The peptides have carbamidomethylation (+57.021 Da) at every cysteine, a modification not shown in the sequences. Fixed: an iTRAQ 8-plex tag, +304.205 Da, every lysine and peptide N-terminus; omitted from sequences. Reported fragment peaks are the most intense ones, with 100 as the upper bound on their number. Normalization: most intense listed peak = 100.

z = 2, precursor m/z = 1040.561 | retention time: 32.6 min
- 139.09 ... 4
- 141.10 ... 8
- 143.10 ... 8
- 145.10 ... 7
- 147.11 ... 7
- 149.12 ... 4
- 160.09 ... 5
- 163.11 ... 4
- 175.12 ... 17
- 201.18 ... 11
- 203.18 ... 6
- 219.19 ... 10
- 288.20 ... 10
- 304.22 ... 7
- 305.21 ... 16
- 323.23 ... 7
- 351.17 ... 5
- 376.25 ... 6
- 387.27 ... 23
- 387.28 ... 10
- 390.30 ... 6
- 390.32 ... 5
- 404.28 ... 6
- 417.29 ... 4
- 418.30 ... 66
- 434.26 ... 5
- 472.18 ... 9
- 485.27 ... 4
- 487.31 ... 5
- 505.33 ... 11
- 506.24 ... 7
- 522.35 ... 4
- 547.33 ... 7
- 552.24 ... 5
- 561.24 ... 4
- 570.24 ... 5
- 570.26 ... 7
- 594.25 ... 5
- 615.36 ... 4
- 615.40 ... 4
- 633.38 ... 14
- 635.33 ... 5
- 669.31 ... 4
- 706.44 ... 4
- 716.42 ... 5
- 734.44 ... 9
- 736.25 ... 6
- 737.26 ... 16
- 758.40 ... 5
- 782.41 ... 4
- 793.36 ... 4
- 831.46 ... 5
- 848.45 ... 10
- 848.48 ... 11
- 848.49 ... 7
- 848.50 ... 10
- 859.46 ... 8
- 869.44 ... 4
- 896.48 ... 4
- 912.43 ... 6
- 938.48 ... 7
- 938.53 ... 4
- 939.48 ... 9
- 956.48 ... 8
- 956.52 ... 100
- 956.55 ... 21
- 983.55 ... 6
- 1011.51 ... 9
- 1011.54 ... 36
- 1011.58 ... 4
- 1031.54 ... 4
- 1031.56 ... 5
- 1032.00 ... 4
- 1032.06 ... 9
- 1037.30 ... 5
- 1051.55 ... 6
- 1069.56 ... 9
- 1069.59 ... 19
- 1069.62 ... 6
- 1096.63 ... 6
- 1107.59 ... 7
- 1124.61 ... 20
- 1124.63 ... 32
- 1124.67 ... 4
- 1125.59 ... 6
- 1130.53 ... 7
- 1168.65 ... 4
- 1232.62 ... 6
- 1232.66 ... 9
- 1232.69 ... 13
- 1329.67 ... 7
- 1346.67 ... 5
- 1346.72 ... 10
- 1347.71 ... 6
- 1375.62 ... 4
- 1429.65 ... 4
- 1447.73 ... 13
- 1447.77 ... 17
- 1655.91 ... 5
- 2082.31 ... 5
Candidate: ISQTNYIPTQQDVLR (0.99)
PTMs: only the fixed ones
Formula: C84[13C]7H150N25[15N]O29
Monoisotopic mass: 2079.1267 Da
Explained intensity: 51%
Backbone bonds with an ion: 12 of 14
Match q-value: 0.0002
Source protein: Guanine nucleotide-binding protein G(i) subunit alpha-3 (Gnai3, Q9DC51)
Protein's organism: Mus musculus
Precursor neutral mass: 2079.107 Da
Annotated peaks:
| m/z | ion |
|---|---|
| 175.12 | y1 +R |
| 288.20 | y2 +L |
| 387.27 | y3 +V |
| 758.40 | y6 +QQD |
| 859.46 | y7 +T |
| 956.52 | y8 +P |
| 1069.59 | y9 +I |
| 1232.66 | y10 +Y |
| 1346.72 | y11 +N |
| 1447.77 | y12 +T |
| 418.30 | b1 +I |
| 505.33 | b2 +S |
| 633.38 | b3 +Q |
| 734.44 | b4 +T |
| 848.48 | b5 +N |
| 1011.54 | b6 +Y |
| 1124.63 | b7 +I |
| 485.27 | y4-17 |
| 939.48 | y8-17 |
| 1329.67 | y11-17 |
| 716.42 | b4-18 |
| 831.46 | b5-17 |
| 1107.59 | b7-17 |
| 390.30 | a1 |
| 706.44 | a4 |
| 983.55 | a6 |
| 1096.63 | a7 |
| 1031.56 | precursor-18(2+) |
| 1032.06 | precursor-17(2+) |
| 305.21 | whole tag |

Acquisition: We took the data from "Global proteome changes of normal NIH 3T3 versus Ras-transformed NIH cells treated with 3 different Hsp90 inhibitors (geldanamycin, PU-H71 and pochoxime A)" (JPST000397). The sample was sourced from Mus musculus. Experimental condition: material: cultured fibroblast cells; time: 24 h treatment; medium: DMEM with 10% fetal bovine serum; mixed in run: normal NIH-3T3 and Ras-transformed NIH-3T3 cells treated with vehicle (DMSO), geldanamycin, PU-H71 or pochoxime A. The protease used was trypsin. MS instrument: TripleTOF 5600.